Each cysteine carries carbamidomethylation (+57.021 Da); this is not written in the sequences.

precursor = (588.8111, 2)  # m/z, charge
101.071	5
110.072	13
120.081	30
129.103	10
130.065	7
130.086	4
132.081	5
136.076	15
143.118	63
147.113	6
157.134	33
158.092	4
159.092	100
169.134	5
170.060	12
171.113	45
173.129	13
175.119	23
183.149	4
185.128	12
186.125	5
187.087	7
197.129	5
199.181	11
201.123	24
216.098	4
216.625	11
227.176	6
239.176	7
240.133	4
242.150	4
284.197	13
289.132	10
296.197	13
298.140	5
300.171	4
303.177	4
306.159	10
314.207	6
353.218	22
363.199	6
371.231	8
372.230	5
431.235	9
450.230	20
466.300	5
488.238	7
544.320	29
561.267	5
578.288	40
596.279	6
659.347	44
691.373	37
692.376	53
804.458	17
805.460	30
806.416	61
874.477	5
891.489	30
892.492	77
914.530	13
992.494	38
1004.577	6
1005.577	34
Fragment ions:
* 101.071 = imm. Q
* 120.081 = imm. F
* 157.134 = a2
* 158.092 = y1-NH3
* 159.092 = imm. W
* 175.119 = y1
* 185.128 = b2
* 303.177 = y2
* 431.235 = y3
* 488.238 = y7-NH3^2+
* 544.320 = y4
* 659.347 = y5
* 806.416 = y6
* 992.494 = y7
Proposed peptide: ALWFDLQQR - confident, 99%
Modified residues: none | Formula: C55H81N15O14 | Monoisotopic mass: 1175.6087 Da | Backbone bonds with an ion: 7 of 8 | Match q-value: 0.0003 | Protein match: N-terminal EF-hand calcium-binding protein 2 (NECAB2, Q7Z6G3) | Location: 266-274 | Species: Homo sapiens | Order not shown by the fragments: A1-L2
Probable co-eluting peptide: GILSLIQSSTR, 2+, precursor 587.84. Ions: b2 171.113, b3 284.197, y3 363.199, b4 371.231, y4 450.230, y5 578.288, y6 691.373, y7 804.458, y8 891.489, y9 1004.577

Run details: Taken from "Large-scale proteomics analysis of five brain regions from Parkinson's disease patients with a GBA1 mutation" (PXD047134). Material from Homo sapiens was analysed. Sample details: material: brain tissue; clinical group: idiopathic Parkinson's disease. The digest was prepared with trypsin. MS instrument: Q Exactive HF | fragmentation: HCD.